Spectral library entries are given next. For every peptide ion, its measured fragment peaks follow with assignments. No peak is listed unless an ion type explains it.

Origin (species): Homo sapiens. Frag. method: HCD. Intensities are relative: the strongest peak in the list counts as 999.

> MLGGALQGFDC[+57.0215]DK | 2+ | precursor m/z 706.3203
101.071 40 imm. Q
104.053 207 imm. M
120.081 201 imm. F
129.066 57 int(GA)
129.103 79 y1-18
130.086 63 y1-17
147.113 99 y1
186.087 106 int(QG)
217.137 999 a2
228.133 45 int(LGG)
245.132 179 b2
262.139 93 y2
299.171 150 int(LQG)
302.154 60 b3
359.173 39 b4
402.217 92 a5
422.171 166 y3
430.214 94 b5
537.196 138 y4
640.797 40 y12(2+)
684.268 78 y5
741.287 558 y6
851.332 49 y7-18
852.317 263 y7-17
869.343 139 y7
982.428 248 y8
1053.466 58 y9
1110.500 115 y10
1150.473 44 y11-17
1167.510 581 y11
1280.599 56 y12
Estimated confidence: high, 99%

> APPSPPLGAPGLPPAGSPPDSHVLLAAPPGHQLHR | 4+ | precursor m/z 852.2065
110.071 66 imm. H
141.102 66 a2
155.081 68 int(PG)
169.097 66 b2
175.118 60 y1
195.112 53 int(PP)
266.148 70 b3
268.164 40 int(PLG)
282.143 41 int(PPS)
308.195 33 int(PPL)
323.170 46 int(PPAG)
353.180 53 b4
410.201 79 int(PPAGS)
422.728 61 y7(2+)
436.254 89 int(PPLGA)
471.255 305 y8(2+)
589.332 47 int(PPSPPL)
717.389 130 b8
747.393 49 y6
760.429 43 a9
784.415 77 y23(3+)
788.434 183 b9
844.449 147 y7
924.485 71 b11-18
941.502 999 y8
971.518 116 y18(2+)
1012.539 226 y9
1027.592 87 a12
1037.577 65 b12-18
1043.542 34 y20(2+)
1055.583 356 b12
1083.575 210 y10
1127.591 129 y22(2+)
1176.116 84 y23(2+)
1196.662 104 y11
1309.743 93 y12
Estimated confidence: high, 99%

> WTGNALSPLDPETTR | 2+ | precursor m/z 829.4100
159.092 56 imm. W
175.119 36 y1
243.108 34 int(GNA)
276.168 28 y2
288.138 46 b2
344.159 45 int(TGNA)
442.176 40 b4-17
513.211 126 b5-17
530.235 42 b5
603.311 999 y5
625.313 52 b6-18
626.298 173 b6-17
643.324 64 b6
712.346 38 b7-18
718.340 62 y6
928.476 656 y8
1015.508 629 y9
1128.593 175 y10
Estimated confidence: fairly high, 90%